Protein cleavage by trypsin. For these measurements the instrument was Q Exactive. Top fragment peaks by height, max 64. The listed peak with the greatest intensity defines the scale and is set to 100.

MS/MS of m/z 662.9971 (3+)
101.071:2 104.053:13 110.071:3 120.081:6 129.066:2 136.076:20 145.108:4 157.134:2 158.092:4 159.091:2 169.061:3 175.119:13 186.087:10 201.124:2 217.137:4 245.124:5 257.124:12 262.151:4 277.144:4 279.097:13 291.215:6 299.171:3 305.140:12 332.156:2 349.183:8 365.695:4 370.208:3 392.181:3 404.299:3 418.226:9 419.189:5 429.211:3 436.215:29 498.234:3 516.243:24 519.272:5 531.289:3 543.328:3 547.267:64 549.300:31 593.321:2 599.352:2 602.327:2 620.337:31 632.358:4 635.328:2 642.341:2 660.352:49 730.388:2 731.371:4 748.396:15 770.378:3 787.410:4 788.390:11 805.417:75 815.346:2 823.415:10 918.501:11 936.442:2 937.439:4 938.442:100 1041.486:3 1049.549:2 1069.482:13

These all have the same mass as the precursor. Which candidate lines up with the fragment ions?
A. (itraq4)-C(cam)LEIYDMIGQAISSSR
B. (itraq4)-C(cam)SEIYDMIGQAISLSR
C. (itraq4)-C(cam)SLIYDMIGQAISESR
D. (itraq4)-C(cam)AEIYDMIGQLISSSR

A
How many b and y ions does each candidate match? 17 for A, 3 for B, 3 for C and 6 for D.

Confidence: almost certain, 99%
Fragment ions: 175.12: y1, 262.15: y2, 349.18: y3, 436.22: y4, 549.30: y5, 620.34: y6, 748.40: y7, 805.42: y8, 918.50: y9, 1049.55: y10, 305.14: b1, 418.23: b2, 547.27: b3, 660.35: b4, 823.42: b5, 938.44: b6, 1069.48: b7, 158.09: y1-NH3, 245.12: y2-NH3, 332.16: y3-NH3, 419.19: y4-NH3, 531.29: y5-H2O, 602.33: y6-H2O, 730.39: y7-H2O, 731.37: y7-NH3, 365.70: y7-H2O²⁺, 787.41: y8-H2O, 788.39: y8-NH3, 642.34: b4-H2O, 277.14: a1, 519.27: a3, 632.36: a4, 1041.49: a7, 186.09: int. GQ, 201.12: int. IS, 257.12: int. GQA, 279.10: int. YD, 299.17: int. IGQ, 370.21: int. IGQA, 392.18: int. IYD, 101.07: imm(Q), 104.05: imm(M), 136.08: imm(Y), 145.11: whole tag